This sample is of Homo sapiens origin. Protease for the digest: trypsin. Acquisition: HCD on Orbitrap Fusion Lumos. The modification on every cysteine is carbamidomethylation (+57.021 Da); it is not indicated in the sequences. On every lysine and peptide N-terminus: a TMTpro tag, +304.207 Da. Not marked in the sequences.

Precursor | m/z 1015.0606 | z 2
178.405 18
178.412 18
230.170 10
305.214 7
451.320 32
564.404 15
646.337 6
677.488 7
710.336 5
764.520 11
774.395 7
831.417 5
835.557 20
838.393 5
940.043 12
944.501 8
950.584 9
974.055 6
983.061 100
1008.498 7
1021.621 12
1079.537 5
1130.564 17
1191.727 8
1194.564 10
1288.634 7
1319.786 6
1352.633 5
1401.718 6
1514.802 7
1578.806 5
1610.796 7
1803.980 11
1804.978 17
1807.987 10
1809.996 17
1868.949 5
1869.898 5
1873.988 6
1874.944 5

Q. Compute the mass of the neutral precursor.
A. Take the m/z, subtract 1.00728, multiply what remains by 2, and you get 2028.107 Da.

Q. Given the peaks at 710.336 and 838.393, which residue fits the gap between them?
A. Subtraction gives 128.057, which matches the residue mass of glutamine (Q) (128.059).

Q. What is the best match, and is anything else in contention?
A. M(ox)EEQGLADASLLK
Estimated probability: 99%
Other candidates: none in contention

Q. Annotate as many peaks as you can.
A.
451.320	y1
564.404	y2
677.488	y3
764.520	y4
835.557	y5
950.584	y6
1021.621	y7
1191.727	y9
1319.786	y10
710.336	b3
838.393	b4
1008.498	b6
1079.537	b7
1194.564	b8
1352.633	b10
1578.806	b12
646.337	b3-CH4SO
774.395	b4-CH4SO
831.417	b5-CH4SO
944.501	b6-CH4SO
1130.564	b8-CH4SO
1288.634	b10-CH4SO
1401.718	b11-CH4SO
1514.802	b12-CH4SO
983.061	precursor-CH4SO++
305.214	intact tag

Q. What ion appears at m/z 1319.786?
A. m/z 1319.786 is due to y10, that is, the last 10 residues (QGLADASLLK), charge 1+.

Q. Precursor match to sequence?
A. The m/z calculates to 1015.0602, so the error is +0.4 ppm.

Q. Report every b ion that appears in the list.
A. b3, b4, b6, b7, b8, b10 and b12.